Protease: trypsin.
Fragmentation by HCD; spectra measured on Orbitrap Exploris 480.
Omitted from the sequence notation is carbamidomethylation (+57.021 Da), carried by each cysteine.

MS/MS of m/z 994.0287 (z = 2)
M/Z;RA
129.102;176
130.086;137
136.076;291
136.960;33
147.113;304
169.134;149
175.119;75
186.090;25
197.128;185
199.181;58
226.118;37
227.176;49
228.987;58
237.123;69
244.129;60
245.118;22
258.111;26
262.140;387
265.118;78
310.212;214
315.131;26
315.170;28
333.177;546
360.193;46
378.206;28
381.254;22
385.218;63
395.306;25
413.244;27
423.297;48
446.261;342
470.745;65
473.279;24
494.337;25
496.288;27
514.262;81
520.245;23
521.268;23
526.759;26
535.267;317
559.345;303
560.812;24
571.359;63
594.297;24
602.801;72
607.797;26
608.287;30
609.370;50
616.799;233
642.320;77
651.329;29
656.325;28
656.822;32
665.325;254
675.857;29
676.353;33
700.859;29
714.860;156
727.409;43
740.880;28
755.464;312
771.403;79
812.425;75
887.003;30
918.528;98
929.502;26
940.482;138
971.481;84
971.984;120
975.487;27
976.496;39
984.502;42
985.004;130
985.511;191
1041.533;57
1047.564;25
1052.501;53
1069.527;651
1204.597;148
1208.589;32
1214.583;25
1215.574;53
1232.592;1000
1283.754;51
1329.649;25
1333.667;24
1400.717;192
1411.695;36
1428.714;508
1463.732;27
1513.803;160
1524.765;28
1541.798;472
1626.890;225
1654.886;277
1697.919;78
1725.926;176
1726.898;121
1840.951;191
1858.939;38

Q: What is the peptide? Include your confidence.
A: RVEEQLGQEYPILIGDK
Est. probability: 0.98

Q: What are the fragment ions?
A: 129.102 = y1-H2O+ | 130.086 = y1-NH3+ | 136.076 = immonium Y | 147.113 = y1+ | 199.181 = int(IL-CO) | 227.176 = int(IL) | 244.129 = y2-H2O+ | 262.140 = y2+ | 315.131 = int(GQE) | 385.218 = b3+ | 470.745 = b8++ | 494.337 = int(PILIG) | 514.262 = b4+ | 526.759 = b9-NH3++ | 535.267 = b9++ | 607.797 = b10-H2O++ | 608.287 = b10-NH3++ | 616.799 = b10++ | 642.320 = b5+ | 656.325 = b11-H2O++ | 656.822 = b11-H2O++ isotope | 665.325 = b11++ | 755.464 = y7+ | 812.425 = b7+ | 918.528 = y8+ | 940.482 = b8+ | 985.511 = precursor-NH3++ | 1041.533 = a9+ | 1047.564 = y9+ | 1052.501 = b9-NH3+ | 1069.527 = b9+ | 1204.597 = a10+ | 1214.583 = b10-H2O+ | 1215.574 = b10-NH3+ | 1232.592 = b10+ | 1329.649 = b11+ | 1697.919 = a15+ | 1725.926 = b15+ | 1840.951 = b16+

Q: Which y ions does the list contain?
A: y1, y2, y7, y8 and y9.

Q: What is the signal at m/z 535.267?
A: The peak at m/z 535.267 belongs to b9++, i.e. the first 9 residues (RVEEQLGQE), charge 2+.